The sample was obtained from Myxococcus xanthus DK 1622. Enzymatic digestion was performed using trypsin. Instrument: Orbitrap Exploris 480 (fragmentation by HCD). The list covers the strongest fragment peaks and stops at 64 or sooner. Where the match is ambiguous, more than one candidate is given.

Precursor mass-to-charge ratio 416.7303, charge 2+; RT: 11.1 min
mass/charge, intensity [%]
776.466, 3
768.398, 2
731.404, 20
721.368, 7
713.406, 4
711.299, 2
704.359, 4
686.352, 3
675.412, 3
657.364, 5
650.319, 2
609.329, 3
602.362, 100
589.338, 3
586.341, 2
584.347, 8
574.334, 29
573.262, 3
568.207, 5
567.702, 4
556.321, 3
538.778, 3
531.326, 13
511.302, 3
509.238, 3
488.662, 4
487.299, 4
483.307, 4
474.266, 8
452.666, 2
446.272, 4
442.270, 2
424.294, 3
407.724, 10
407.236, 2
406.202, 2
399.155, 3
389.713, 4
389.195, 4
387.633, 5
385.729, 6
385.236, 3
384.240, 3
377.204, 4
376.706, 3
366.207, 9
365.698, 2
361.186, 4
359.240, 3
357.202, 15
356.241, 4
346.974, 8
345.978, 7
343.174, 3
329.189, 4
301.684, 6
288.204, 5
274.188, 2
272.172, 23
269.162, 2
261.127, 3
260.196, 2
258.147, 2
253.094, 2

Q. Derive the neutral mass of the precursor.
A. In daltons, 831.446, from (m/z − 1.00728) × 2.

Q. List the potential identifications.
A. TEADRLK 95%

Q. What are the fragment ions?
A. 260.196: y2 | 531.326: y4 | 602.362: y5 | 301.684: y5²⁺ | 731.404: y6 | 366.207: y6²⁺ | 573.262: b5 | 686.352: b6 | 584.347: y5-H2O | 357.202: y6-H2O²⁺ | 399.155: b4-H2O | 407.724: precursor-H2O²⁺ | 343.174: internal ADR

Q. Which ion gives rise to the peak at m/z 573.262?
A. m/z 573.262 is due to b5, that is, the first 5 residues (TEADR), charge 1+.

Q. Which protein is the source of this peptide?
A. LarA-like N-terminal domain-containing protein (MXAN_1529, Q1DC42), residues 288 to 294.